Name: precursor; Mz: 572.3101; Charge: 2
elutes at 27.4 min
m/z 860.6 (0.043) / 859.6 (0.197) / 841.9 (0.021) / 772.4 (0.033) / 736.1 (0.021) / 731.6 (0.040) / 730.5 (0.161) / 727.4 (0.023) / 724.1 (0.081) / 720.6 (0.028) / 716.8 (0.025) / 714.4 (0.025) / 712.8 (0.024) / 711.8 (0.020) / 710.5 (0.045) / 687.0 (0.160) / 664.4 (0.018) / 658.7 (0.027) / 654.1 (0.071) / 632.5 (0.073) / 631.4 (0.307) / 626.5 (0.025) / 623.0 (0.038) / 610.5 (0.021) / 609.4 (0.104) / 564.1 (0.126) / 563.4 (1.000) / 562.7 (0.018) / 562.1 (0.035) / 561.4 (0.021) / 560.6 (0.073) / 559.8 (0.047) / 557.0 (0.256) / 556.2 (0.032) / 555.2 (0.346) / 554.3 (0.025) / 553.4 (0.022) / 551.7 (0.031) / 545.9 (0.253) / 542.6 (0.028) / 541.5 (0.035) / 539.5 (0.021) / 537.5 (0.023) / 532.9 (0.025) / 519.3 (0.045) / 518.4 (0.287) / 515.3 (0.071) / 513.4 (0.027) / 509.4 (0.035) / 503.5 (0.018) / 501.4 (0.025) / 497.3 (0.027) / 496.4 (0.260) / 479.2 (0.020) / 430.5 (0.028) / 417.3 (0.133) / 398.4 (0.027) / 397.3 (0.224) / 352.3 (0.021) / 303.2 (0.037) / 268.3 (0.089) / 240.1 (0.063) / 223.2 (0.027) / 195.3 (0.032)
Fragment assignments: 303.2 y2, 417.3 y3, 518.4 y4, 631.4 y5, 730.5 y6, 859.6 y7, 513.4 b4, 626.5 b5, 501.4 y4-NH3, 268.3 b2-NH3, 397.3 b3-NH3, 496.4 b4-NH3, 609.4 b5-NH3, 710.5 b6-NH3, 563.4 precursor-H2O(2+), 398.4 b3-NH3 isotope, 497.3 b4-NH3 isotope, 519.3 y4 isotope, 610.5 b5-NH3 isotope, 632.5 y5 isotope, 731.6 y6 isotope, 860.6 y7 isotope
Peptide matches: {"[Carbamidomethyl]-QVEVLTNQR": "low"}

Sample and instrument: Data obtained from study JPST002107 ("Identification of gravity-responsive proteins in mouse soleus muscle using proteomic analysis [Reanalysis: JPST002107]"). Sample organism: Mus musculus. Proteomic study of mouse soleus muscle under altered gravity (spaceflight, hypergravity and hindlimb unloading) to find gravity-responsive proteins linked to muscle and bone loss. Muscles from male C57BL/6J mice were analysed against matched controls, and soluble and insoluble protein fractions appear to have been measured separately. Protease used: trypsin. Instrument: LTQ Orbitrap Elite, CID. Fragments were measured at unit resolution, so match them within 0.5 m/z.